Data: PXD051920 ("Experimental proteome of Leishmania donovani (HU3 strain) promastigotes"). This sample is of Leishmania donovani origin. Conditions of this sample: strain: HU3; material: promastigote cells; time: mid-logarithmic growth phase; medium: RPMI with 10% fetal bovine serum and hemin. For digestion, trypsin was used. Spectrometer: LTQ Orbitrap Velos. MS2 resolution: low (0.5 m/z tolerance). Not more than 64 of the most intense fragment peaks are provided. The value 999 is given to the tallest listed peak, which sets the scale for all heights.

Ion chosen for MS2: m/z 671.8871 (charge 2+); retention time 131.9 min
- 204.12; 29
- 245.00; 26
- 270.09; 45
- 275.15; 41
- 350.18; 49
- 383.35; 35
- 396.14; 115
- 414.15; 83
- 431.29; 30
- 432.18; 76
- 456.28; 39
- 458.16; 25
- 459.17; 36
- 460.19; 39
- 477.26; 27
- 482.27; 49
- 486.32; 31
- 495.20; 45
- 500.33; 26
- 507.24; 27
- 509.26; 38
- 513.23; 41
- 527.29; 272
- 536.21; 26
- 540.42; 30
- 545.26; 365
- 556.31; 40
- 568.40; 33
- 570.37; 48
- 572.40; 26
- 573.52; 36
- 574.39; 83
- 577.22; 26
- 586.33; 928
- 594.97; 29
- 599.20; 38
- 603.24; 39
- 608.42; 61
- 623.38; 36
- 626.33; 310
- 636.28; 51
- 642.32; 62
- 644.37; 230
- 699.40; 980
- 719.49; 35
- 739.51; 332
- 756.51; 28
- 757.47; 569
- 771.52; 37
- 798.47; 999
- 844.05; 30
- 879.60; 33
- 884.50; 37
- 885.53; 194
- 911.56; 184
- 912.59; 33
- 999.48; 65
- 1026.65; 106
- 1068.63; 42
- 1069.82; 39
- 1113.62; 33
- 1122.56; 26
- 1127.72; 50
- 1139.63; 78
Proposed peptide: GSATDIVLPTLAGK
Certainty: very high
Modified residues: none | Calculated monoisotopic mass: 1341.7504 Da | Explained intensity: 72% | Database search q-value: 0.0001 | Observed mass: 1341.760 Da | Residues whose order the peaks leave open: G1-A3, P9-L11, G13-K14
Labelled peaks:
- 204.12; 29 y2
- 245.00; 26 unknown
- 270.09; 45 unknown
- 275.15; 41 y3
- 350.18; 49 y7^2
- 383.35; 35 unknown
- 396.14; 115 unknown
- 414.15; 83 b5-H2O
- 431.29; 30 unknown
- 432.18; 76 b5
- 456.28; 39 y9^2
- 458.16; 25 unknown
- 459.17; 36 unknown
- 460.19; 39 unknown
- 477.26; 27 unknown
- 482.27; 49 unknown
- 486.32; 31 unknown
- 495.20; 45 unknown
- 500.33; 26 unknown
- 507.24; 27 unknown
- 509.26; 38 unknown
- 513.23; 41 unknown
- 527.29; 272 b6-H2O
- 536.21; 26 unknown
- 540.42; 30 unknown
- 545.26; 365 b6
- 556.31; 40 unknown
- 568.40; 33 y6-H2O
- 570.37; 48 unknown
- 572.40; 26 unknown
- 573.52; 36 unknown
- 574.39; 83 unknown
- 577.22; 26 unknown
- 586.33; 928 y6
- 594.97; 29 unknown
- 599.20; 38 unknown
- 603.24; 39 unknown
- 608.42; 61 unknown
- 623.38; 36 unknown
- 626.33; 310 b7-H2O
- 636.28; 51 unknown
- 642.32; 62 unknown
- 644.37; 230 b7
- 699.40; 980 y7
- 719.49; 35 unknown
- 739.51; 332 unknown
- 756.51; 28 unknown
- 757.47; 569 b8
- 771.52; 37 unknown
- 798.47; 999 y8
- 844.05; 30 unknown
- 879.60; 33 unknown
- 884.50; 37 unknown
- 885.53; 194 unknown
- 911.56; 184 y9
- 912.59; 33 y9 iso1
- 999.48; 65 unknown
- 1026.65; 106 y10
- 1068.63; 42 b11
- 1069.82; 39 unknown
- 1113.62; 33 unknown
- 1122.56; 26 unknown
- 1127.72; 50 y11
- 1139.63; 78 b12